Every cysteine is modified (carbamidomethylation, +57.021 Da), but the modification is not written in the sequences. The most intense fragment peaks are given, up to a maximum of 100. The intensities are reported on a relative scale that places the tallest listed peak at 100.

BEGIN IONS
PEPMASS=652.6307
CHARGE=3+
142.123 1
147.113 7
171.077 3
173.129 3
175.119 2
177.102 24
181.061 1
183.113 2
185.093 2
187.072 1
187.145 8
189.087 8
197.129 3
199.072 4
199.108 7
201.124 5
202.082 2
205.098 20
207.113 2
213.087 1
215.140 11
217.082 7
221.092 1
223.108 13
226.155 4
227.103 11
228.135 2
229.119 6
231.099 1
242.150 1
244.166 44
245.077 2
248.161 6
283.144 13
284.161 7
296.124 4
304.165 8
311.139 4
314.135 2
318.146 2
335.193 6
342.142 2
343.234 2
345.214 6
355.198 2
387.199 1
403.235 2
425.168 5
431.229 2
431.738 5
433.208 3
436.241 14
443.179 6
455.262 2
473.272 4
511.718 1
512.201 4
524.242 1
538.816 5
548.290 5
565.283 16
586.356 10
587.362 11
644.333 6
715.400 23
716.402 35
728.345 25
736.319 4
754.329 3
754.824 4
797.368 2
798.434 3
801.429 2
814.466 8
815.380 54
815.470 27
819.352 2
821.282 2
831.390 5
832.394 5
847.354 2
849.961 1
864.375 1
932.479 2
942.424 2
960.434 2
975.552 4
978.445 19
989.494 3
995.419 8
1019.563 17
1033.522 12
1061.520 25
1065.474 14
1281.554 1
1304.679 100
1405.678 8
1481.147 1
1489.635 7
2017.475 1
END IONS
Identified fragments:
mz,ion
147.113,y1
248.161,y2
335.193,y3
436.241,y4
565.283,y5
283.144,y5^2
728.345,y6
815.380,y7
1065.474,y9
1281.554,y11
754.329,y13^2
215.140,b2
978.445,b9
797.368,y7-18
1489.635,y13-18
819.352,y14-17^2
197.129,b2-18
284.161,b3-18
431.229,b4-18
960.434,b9-18
187.145,a2
296.124,int PES-18
314.135,int PES
433.208,int TSFP
443.179,int PESE
754.824,y13^2 13C
Proposed sequence: ITSFPESESYSYETSTK
Est. probability: 0.99
PTMs: none
Share of listed intensity explained: 30%
Backbone bonds with an ion: 12 of 16
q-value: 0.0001
Taxon: Mus musculus
Residues whose order the peaks leave open: I1-T2, S3-F4, P5-E6, S7-E8

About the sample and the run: The sample was sourced from Mus musculus. Experimental condition: material: RNA pull-down eluate from differentiated neuronal cell lysate; extract: desthiobiotinylated RNA affinity purification. Proteolysis: trypsin. Instrument of acquisition: Q Exactive HF. Note that fragments of known charge are reported as if singly charged.